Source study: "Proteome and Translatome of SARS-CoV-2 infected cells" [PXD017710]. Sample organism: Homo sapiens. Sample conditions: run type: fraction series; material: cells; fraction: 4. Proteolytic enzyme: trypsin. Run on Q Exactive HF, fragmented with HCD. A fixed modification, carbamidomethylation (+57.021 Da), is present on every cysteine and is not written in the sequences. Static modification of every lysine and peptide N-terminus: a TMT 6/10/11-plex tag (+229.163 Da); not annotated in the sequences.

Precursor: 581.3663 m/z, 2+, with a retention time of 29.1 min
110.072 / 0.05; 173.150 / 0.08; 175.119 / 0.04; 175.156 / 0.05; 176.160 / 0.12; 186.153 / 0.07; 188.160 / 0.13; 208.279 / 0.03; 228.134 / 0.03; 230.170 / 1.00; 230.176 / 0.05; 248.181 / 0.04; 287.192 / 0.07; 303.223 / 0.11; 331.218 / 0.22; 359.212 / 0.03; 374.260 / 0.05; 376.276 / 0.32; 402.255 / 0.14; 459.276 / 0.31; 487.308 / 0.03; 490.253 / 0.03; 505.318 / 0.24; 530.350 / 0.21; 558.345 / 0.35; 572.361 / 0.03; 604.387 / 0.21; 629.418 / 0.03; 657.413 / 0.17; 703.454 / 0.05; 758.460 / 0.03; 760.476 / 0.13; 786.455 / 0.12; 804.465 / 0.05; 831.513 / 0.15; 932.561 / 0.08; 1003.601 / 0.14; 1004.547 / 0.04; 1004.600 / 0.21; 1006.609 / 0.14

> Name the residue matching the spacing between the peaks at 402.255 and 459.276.
The observed gap, 57.021, agrees with the residue mass of glycine (G), 57.021.

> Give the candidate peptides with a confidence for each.
1) TAGVVEK (confidence 99%)

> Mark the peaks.
internal AGV at 228.134, whole tag at 230.170, a1 at 303.223, b1 at 331.218, a2 at 374.260, y1 at 376.276, b2 at 402.255, b3 at 459.276, y2-18 at 487.308, y2 at 505.318, a4 at 530.350, b4 at 558.345, precursor-18(2+) at 572.361, y3 at 604.387, a5 at 629.418, b5 at 657.413, y4 at 703.454, a6 at 758.460, y5 at 760.476, b6 at 786.455, y6 at 831.513

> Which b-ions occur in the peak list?
b1, b2, b3, b4, b5 and b6.

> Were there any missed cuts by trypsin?
Zero missed sites.

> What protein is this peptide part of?
Surfeit locus protein 6 (SURF6, O75683), residues 311 to 317.

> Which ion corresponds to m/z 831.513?
At m/z 831.513: y6, corresponding to the last 6 residues (AGVVEK), charge 1+.